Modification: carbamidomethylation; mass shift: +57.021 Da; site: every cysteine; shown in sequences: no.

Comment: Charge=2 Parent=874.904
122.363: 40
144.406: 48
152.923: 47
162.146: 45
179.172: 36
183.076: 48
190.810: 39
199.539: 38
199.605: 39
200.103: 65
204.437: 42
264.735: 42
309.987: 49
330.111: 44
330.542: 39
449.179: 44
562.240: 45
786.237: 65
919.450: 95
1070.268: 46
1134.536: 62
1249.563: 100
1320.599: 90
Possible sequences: {"AQSAAADSQANTELSER": "fairly high"}
PTMs: none
Chemical formula: C68H113N23O31
Calculated monoisotopic mass: 1747.7973 Da
Cleavages seen: 5 of 16
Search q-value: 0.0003
From protein: ELKS/RAB6-interacting/CAST family member 1 (LOC115595301, A0A671VQJ0)
Organism: Sparus aurata
Order not shown by the fragments: A1-Q2, S3-A5, S8-Q9, A10-R17
Peak identities: 919.450 [y8+] | 1134.536 [y10+] | 1249.563 [y11+] | 1320.599 [y12+] | 200.103 [b2+] | 183.076 [b2-NH3+]

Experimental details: The sample was sourced from Sparus aurata. Liver proteins extracted in urea/thiourea/CHAPS, cleaned up, SP3 digestion with Trypsin/LysC; 500 ng peptides on nanoLC (50 cm C18 EASY-Spray) coupled to Q Exactive, positive-mode DDA top-10 HCD, label-free. Protease: trypsin. Instrument used: Q Exactive.